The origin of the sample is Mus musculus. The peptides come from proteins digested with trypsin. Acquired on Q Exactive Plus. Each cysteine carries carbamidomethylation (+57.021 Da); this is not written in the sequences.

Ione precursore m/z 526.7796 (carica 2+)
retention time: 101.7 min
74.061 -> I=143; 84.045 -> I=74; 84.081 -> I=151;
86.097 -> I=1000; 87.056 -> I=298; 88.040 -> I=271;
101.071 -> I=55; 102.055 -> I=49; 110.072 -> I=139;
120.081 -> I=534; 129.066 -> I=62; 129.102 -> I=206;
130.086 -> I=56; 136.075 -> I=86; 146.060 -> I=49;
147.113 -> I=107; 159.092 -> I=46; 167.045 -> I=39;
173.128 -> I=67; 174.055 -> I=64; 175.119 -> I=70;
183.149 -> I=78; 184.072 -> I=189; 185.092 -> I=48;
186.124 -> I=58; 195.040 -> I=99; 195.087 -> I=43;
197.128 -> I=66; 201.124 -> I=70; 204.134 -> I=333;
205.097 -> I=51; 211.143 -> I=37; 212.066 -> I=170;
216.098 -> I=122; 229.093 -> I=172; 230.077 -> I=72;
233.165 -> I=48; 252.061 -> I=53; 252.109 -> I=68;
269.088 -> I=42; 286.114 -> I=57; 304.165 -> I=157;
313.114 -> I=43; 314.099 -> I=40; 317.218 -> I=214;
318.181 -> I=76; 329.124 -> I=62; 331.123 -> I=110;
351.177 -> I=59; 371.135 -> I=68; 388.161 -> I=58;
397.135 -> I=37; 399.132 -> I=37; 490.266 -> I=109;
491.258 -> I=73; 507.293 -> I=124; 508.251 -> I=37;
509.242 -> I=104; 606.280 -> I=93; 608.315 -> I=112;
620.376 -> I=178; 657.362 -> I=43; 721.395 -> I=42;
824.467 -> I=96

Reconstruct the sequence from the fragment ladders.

The precursor ion (m/z 526.7796, charge 2+) has a neutral mass of 1051.545 Da.

y series, C-terminal end first, starting from the mass of water plus a proton (19.018):
y1 147.113: +128.095 = K
y2 204.134: +57.021 = G
y3 317.218: +113.084 = L/I
y4 507.293: +190.075 = W(+3.99)
y5 620.376: +113.083 = L/I
y7 824.467: +204.091 = a gap, perhaps F + G
Step from the last y ion to MH+: 228.08 = a gap, perhaps M + P, or N + N

In the b series, reading runs from the N-terminus and begins at a proton (1.007):
b2 229.093: +228.086 = a gap, perhaps M + P, or N + N
b3 286.114: +57.021 = G

The complement of y 620.376 lies 147.07 from b 286.114: F

Putting the steps together: <gap 228.086>GFLW(kyn)LGK. This is not a full sequence. Each L may be isoleucine.

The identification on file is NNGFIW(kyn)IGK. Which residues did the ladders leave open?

228.086 Da is NN, whose residues add up to 228.086.
Peptide mass: 1051.545 Da (calculated).

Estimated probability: 90%
Ions assigned: {"84.08": "K-17 immonium", "86.10": "L/I immonium", "87.06": "a1", "120.08": "F immonium", "129.10": "y1-18", "130.09": "y1-17", "147.11": "y1", "159.09": "W immonium", "186.12": "y2-18", "204.13": "y2", "205.10": "int GF", "212.07": "b2-17", "229.09": "b2", "269.09": "b3-17", "286.11": "b3", "304.17": "int IW(kyn)", "317.22": "y3", "318.18": "int GFI", "490.27": "y4-17", "507.29": "y4", "508.25": "int GFIW(kyn)", "620.38": "y5", "824.47": "y7"}